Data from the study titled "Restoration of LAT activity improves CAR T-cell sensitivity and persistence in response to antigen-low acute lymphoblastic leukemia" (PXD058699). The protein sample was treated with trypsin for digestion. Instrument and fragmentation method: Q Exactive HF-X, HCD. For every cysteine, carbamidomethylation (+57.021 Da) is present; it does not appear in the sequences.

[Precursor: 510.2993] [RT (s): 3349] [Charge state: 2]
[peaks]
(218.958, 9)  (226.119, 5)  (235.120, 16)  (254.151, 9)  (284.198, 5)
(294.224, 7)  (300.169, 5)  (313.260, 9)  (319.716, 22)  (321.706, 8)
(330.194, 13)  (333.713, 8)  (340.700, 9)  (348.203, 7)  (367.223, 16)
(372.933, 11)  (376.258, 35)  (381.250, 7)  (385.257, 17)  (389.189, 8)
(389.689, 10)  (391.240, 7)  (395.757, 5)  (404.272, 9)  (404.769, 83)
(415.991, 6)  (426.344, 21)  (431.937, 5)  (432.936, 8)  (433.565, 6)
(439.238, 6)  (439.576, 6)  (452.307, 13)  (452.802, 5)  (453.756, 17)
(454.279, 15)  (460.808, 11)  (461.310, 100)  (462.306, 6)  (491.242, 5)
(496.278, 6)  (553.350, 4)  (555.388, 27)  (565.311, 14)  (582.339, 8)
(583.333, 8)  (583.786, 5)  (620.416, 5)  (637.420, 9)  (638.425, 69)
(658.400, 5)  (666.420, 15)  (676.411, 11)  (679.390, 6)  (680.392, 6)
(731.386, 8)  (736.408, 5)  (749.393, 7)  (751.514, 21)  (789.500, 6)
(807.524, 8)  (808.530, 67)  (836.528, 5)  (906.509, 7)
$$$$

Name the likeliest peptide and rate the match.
{"LGLT(ph)EIR(+6)K(+4)": "very strong, 99%"}

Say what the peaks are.
284.198: b3, 313.260: y2, 319.716: y5-H3PO4(2+), 376.258: y6-H3PO4(2+), 404.769: y7-H3PO4(2+), 426.344: y3, 453.756: y7(2+), 461.310: prec-H3PO4(2+), 496.278: b5-H3PO4, 555.388: y4, 638.425: y5-H3PO4, 736.408: y5, 751.514: y6-H3PO4, 808.530: y7-H3PO4, 906.509: y7

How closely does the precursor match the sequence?
The deviation from the calculated m/z of 510.2983 is +1.9 ppm.

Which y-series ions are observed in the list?
y2, y3, y4, y5 and y7.

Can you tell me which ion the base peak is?
The m/z 461.310 peak is prec-H3PO4(2+), meaning the whole peptide after loss of phosphoric acid.